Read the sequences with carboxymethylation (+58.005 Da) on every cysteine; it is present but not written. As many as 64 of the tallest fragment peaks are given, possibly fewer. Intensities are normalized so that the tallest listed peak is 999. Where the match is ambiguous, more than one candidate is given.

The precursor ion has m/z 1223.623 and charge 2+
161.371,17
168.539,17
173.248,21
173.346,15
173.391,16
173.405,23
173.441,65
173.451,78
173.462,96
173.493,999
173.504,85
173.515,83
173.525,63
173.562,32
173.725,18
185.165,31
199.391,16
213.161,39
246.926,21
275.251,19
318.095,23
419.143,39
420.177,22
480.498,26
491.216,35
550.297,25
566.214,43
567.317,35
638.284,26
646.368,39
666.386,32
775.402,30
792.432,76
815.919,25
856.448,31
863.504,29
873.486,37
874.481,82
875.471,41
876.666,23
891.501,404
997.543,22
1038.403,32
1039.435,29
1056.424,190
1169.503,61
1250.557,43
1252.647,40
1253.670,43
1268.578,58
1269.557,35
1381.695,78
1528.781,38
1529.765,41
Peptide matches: {"GPAPLNLEVPTYEFTSDDLVIVG": "90%"}
Backbone bonds with an ion: 6 of 22
Ions assigned: internal SDD (318.10), internal TSDD (419.14), internal PTYE (491.22), b6 (550.30), internal PLNLE (567.32), internal PTYEF (638.28), b7-NH3 (646.37), internal PLNLEV (666.39), b8-NH3 (775.40), b8 (792.43), a9 (863.50), b9-H2O (873.49), b9-NH3 (874.48), b9 (891.50), b12 (1252.65), b13 (1381.70), b14 (1528.78)

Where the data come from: Sample: Sus scrofa. The peptides come from proteins digested with trypsin. The data come from Orbitrap Fusion.